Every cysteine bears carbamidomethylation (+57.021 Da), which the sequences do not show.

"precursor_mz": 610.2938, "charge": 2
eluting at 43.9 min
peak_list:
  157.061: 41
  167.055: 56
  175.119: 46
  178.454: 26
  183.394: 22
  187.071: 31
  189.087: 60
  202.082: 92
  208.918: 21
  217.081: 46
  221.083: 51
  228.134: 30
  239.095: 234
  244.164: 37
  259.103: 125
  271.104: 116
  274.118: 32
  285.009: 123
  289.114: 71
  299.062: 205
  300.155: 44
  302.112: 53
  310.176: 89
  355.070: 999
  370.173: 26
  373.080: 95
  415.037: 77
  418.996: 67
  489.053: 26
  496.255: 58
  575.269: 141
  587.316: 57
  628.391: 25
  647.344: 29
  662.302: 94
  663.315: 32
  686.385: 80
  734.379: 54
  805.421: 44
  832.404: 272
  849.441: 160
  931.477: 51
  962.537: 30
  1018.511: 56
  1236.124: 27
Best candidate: SNSVGLSPTDDK
Match confidence: 90%
Could also be: none close
Formula: C49H82N14O22 | Calculated monoisotopic mass: 1218.5728 Da | Intensity explained: 22% | Backbone bonds with an ion: 5 of 11 | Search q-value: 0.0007 | From protein: Endoribonuclease YicC-like N-terminal domain-containing protein (aq_770, O66969) | Position in protein: 92-103 | Measured neutral mass: 1218.573 Da | Cleavage: one end was not made by the enzyme
Peak annotations: y(5) = 575.27, y(6) = 662.30, y(8) = 832.40, y(9) = 931.48, y(10) = 1018.51, b(2) = 202.08, b(3) = 289.11, b(3)-H2O = 271.10, b(4)-H2O = 370.17

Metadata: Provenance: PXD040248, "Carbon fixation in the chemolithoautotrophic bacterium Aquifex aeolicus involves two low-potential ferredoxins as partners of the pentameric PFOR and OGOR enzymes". The sample was prepared from Aquifex aeolicus. Proteins were cut into peptides with trypsin. Instrument and fragmentation method: Q Exactive, HCD.